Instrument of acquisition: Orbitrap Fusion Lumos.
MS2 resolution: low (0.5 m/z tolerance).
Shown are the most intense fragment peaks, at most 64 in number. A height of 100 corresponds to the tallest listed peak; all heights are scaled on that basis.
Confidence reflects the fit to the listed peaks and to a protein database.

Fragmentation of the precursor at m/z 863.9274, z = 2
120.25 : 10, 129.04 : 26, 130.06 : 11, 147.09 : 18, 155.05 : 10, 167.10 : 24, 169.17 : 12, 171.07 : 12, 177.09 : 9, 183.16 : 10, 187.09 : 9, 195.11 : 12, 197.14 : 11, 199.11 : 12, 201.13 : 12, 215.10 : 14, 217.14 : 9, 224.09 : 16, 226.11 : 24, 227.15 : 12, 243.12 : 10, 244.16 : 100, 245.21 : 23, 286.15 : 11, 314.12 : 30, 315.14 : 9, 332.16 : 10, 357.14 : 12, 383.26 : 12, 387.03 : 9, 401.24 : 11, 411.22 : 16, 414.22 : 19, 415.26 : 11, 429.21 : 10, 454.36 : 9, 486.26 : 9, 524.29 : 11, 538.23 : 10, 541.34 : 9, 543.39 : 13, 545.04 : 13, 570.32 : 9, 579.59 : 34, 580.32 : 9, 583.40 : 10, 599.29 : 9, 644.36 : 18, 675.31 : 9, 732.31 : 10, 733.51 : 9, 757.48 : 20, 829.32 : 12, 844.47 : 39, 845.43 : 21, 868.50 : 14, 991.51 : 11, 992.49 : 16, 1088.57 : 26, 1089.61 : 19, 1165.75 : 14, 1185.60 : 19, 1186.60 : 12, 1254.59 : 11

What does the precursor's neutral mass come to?
1725.840 Da, obtained as 2 × (m/z − 1.00728).

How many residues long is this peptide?
16 residues long.

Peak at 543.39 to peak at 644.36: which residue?
The residue mass of threonine (T) is 101.05, which matches the gap of 100.97.

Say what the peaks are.
y1	147.09
y2	244.16
y4	414.22
y5	543.39
y6	644.36
y7	757.48
y8	844.47
y9	991.51
y10	1088.57
y10^2	545.04
b2	171.07
y1-H2O	129.04
y2-H2O	226.11
y11-H3PO4^2	579.59
y12-H3PO4	1254.59
b6-H3PO4	541.34
b4-H2O or y3	357.14
y8 13C	845.43
y10 13C	1089.61

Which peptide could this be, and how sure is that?
IGFGPS(ph)PFSLTEGLPK (prob. 0.99)

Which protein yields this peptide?
Neurofilament heavy polypeptide (Nefh, P19246), residues 411 to 426.